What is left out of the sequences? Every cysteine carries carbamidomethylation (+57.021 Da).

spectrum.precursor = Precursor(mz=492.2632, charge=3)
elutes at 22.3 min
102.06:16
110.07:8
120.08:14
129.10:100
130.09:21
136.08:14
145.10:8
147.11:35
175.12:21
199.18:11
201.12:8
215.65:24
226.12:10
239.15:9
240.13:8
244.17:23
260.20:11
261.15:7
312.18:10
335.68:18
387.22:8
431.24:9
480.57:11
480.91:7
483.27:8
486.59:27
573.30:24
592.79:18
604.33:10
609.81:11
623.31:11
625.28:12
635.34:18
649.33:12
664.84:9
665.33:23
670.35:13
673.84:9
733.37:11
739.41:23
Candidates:
1. KQELDKEEQSLK, probability 0.99
Calculated monoisotopic mass: 1473.7675 Da
Explained intensity: 50%
Bond coverage: 7 of 11
Protein: Uncharacterized protein (AXG93_4751s1330, A0A176VHF4)
Neutral mass: 1473.768 Da
Peaks accounted for: imm. E 102.06, b2-H2O^2 120.08, y1-H2O 129.10, y1-NH3 130.09, y1 147.11, b2-H2O 239.15, b2-NH3 240.13, y2 260.20, y7^2 431.24, parent-NH3^3 486.59, y5 604.33, y10^2 609.81, b11^2 664.84, y11-NH3^2 665.33, y11^2 673.84, y6 733.37

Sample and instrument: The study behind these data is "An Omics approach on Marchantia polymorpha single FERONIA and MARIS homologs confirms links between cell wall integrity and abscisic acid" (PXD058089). The sample was prepared from Marchantia polymorpha. Sample details: run type: fraction series; material: thallus with rhizoids; pooled conditions: Tak-1, Tak-2, Mpfer-1, Mpmri-1; extract: strong cation exchange fractionation; fraction: SCX fraction 8. Protease for the digest: trypsin. Instrument = Q Exactive Plus; fragmentation = HCD.